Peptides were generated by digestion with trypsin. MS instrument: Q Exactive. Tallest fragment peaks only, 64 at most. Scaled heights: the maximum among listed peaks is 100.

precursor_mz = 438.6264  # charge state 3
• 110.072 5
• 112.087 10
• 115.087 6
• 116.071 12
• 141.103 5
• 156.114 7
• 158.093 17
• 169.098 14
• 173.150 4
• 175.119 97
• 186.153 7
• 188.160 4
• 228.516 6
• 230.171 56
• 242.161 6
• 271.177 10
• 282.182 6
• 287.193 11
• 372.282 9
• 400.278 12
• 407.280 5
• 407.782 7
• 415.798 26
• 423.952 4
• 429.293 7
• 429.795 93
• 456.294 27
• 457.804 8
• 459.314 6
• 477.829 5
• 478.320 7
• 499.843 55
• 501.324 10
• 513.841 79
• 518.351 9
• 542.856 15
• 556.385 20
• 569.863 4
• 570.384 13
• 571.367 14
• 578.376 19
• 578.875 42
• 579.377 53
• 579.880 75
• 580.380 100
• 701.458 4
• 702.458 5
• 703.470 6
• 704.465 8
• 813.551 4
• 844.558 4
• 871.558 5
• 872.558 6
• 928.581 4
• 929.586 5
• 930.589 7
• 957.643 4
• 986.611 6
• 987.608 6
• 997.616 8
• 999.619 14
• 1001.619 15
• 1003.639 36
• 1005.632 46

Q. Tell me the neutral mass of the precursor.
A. Result 1312.857 Da; calc: (m/z − 1.00728) × 3.

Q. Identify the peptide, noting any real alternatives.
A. [+229.1629]-GITK[+229.1629]PAIR
Confidence: very high, 99%
Not ruled out: nothing close

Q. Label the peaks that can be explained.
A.
| m/z | ion |
|---|---|
| 175.12 | y1 |
| 456.29 | y4 |
| 813.55 | y5 |
| 407.28 | y5(2+) |
| 457.80 | y6(2+) |
| 287.19 | b1 |
| 400.28 | b2 |
| 501.32 | b3 |
| 429.80 | b4(2+) |
| 478.32 | b5(2+) |
| 513.84 | b6(2+) |
| 570.38 | b7(2+) |
| 158.09 | y1-NH3 |
| 271.18 | y2-NH3 |
| 372.28 | a2 |
| 282.18 | int(PAI) |
| 112.09 | immonium R-NH3 |
| 230.17 | whole tag |

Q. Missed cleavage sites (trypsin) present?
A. None.

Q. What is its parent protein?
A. Histone H4 (HHF1, P02309), residues 29 to 36.

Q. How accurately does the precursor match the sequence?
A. -1.7 ppm, based on a calculated m/z of 438.6272.